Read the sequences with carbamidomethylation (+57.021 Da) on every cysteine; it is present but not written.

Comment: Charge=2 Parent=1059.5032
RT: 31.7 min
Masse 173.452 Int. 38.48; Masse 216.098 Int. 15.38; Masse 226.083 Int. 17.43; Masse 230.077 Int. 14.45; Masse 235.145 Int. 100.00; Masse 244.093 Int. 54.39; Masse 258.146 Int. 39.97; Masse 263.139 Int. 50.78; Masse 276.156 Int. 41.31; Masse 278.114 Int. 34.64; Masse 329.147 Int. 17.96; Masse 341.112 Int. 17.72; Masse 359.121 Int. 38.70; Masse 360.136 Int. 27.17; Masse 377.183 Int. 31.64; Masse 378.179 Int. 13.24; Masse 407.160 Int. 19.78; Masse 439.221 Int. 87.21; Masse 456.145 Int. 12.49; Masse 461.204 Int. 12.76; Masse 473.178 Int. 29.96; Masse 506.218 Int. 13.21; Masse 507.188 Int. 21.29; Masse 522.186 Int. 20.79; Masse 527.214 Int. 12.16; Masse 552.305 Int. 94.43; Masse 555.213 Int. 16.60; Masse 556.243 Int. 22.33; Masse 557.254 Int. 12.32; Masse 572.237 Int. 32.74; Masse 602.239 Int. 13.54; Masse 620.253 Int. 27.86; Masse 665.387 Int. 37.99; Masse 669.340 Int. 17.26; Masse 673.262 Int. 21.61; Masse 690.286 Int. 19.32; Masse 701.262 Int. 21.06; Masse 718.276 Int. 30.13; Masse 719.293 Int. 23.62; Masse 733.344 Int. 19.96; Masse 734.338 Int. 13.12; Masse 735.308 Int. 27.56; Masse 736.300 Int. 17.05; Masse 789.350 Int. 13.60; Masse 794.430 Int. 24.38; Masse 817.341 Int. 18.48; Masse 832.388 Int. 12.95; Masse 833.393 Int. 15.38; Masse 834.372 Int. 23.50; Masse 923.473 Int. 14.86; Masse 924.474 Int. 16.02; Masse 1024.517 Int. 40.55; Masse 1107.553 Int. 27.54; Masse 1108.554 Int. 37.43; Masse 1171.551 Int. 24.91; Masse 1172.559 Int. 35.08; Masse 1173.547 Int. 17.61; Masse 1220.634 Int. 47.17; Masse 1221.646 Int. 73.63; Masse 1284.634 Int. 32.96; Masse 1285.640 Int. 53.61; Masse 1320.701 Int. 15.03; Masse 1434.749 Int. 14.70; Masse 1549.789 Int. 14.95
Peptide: VYNEDNVLM[+15.9949]TEEILYEK
Match confidence: 0.99
Mods: oxidation on M9; Molecular formula: C93H144N20O34S; Theoretical neutral mass: 2116.9875 Da; Error: +2.1 ppm; Explained intensity: 62%; Observed mass: 2116.992 Da; Residues the ladder does not order: V1-Y2, D5-N6, E16-K17
Annotated peaks:
ion	m/z
y2	276.156
y3	439.221
y4	552.305
y5	665.387
y6	794.430
y7	923.473
y8	1024.517
y9	1171.551
y10	1284.634
b2	263.139
b3	377.183
b4	506.218
b6	735.308
b7	834.372
y2-H2O	258.146
y9-CH4SO	1107.553
y10-CH4SO	1220.634
b6-NH3	718.276
b7-NH3	817.341
a2	235.145
int(NE-CO)	216.098
int(NE-H2O)	226.083
int(DN)	230.077
int(NE)	244.093
int(YN)	278.114
int(DNV)	329.147
int(NED-H2O)	341.112
int(NED)	359.121
int(YNED)	522.186
y7 iso1	924.474
y9-CH4SO iso1	1108.554
y9 iso1	1172.559

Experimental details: The sample is from Fusobacterium nucleatum subsp. nucleatum ATCC 23726. Experimental condition: strain: ATCC 23726. Digestion: trypsin. The peptide ions were fragmented by HCD; the mass spectrometer was Orbitrap Fusion.